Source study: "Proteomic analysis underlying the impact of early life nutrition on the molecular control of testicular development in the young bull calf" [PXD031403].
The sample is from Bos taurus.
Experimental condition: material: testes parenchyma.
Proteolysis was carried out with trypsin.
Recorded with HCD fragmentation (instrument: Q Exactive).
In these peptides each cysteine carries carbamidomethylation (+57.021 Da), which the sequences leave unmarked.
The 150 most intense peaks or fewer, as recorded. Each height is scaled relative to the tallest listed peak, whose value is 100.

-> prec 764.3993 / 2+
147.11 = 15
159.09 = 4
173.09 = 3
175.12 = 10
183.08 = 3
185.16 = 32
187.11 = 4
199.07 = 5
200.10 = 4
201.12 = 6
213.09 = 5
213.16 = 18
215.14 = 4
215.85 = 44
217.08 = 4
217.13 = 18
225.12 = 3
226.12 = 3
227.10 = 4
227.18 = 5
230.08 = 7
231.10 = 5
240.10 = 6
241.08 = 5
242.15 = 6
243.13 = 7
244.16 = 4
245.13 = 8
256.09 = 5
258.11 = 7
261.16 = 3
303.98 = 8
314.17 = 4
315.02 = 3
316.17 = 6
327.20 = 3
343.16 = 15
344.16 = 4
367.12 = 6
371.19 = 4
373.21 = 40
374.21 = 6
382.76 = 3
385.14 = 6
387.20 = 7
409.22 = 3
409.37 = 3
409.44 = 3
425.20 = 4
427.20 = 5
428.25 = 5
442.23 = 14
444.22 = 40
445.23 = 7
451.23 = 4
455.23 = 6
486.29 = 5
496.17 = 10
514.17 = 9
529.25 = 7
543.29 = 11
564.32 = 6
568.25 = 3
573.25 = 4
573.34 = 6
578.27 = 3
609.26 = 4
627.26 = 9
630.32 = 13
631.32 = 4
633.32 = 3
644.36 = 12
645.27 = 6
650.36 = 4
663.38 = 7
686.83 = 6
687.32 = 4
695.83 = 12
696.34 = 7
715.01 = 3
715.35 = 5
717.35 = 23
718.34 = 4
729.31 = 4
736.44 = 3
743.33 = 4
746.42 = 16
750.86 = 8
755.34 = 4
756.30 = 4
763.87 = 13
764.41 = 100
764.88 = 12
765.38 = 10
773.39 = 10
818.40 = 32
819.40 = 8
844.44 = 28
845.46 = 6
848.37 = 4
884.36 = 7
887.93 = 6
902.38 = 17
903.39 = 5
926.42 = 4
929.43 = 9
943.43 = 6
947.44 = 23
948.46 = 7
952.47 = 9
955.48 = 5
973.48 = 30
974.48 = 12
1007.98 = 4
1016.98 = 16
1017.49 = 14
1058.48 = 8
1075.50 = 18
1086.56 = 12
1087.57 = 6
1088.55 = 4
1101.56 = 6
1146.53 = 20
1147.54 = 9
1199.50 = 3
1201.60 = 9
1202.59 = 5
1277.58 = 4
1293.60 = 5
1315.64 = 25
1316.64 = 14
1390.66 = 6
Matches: {"VLNDLEAEASLPEK": "near certain, 99%"}
Modifications: none | Precursor mass error: +0.8 ppm | Explained intensity: 26% | Backbone bonds with an ion: 11 of 13 | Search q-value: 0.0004 | Source protein: Nucleolar protein 16 (NOP16, Q5E996) | Location: 93-106 | Peptide ends: one end was not made by the enzyme
Peak labels: 373.21 is y3 | 185.16 is a2 | 973.48 is y9 | 844.44 is y8 | 1315.64 is y12 | 213.16 is b2 | 343.16 is LND internal | 147.11 is y1 | 442.23 is b4 | 1316.64 is y12 M+1 | 644.36 is y6 | 1086.56 is y10 | 974.48 is y9 M+1 | 773.39 is y7 | 1201.60 is y11 | 374.21 is y3 M+1 | 1087.57 is y10 M+1 | 486.29 is y4 | 955.48 is b9 | 425.20 is b4-NH3 | 344.16 is LND internal M+1 | 314.17 is LEA internal | 327.20 is b3